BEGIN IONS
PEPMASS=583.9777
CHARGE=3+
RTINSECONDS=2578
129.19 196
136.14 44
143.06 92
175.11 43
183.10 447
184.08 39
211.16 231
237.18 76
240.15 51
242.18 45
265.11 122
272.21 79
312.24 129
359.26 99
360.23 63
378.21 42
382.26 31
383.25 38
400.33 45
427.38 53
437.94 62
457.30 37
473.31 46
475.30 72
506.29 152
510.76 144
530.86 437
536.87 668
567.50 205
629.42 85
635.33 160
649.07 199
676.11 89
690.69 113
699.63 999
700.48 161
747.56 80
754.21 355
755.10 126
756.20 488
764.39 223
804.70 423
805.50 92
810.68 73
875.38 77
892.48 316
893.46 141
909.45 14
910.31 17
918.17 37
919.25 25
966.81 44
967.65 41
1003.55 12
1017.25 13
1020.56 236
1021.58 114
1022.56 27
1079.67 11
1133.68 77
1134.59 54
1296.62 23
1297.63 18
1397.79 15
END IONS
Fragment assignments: 175.11 y1 +R, 272.21 y2 +P, 359.26 y3 +S, 506.29 y4 +F, 635.33 y5 +E, 764.39 y6 +E, 892.48 y7 +Q, 1020.56 y8 +K, 510.76 y8++, 1133.68 y9 +I, 567.50 y9++, 1296.62 y10 +Y, 649.07 y10++, 1397.79 y11 +T, 699.63 y11++, 756.20 y12++ +L, 804.70 y13++ +P, 536.87 y13+++, 143.06 b2 +AA, 240.15 b3 +P, 875.38 y7-NH3, 437.94 y7-H2O++, 136.14 immonium Y, 893.46 y7 isotope, 1021.58 y8 isotope, 1134.59 y9 isotope, 1297.63 y10 isotope
Proposed peptide: AAPLTYIKQEEFSPR [confident]
Modifications: none; Molecular formula: C80H124N20O24; Monoisotopic mass: 1748.9097 Da; Precursor error: +0.9 ppm; Matched intensity: 59%; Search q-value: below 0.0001; Source protein: Nuclear receptor corepressor 1 (Ncor1, Q60974); Residues: 1110-1124; Organism: Mus musculus; Observed mass: 1748.911 Da; Order not fixed by the main ion series: none

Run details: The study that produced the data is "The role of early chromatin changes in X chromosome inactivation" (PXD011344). The biological material was derived from Mus musculus. Recorded for this sample: strain: TX1072 female embryonic stem cell line or derived clone; material: embryonic stem cell nuclear extract; extract: anti-FLAG immunoprecipitation, on-bead digest. Proteins were digested with trypsin. Spectra were acquired by HCD fragmentation; the instrument was Orbitrap Fusion. Fragment masses are of low resolution, good to about 0.5 m/z.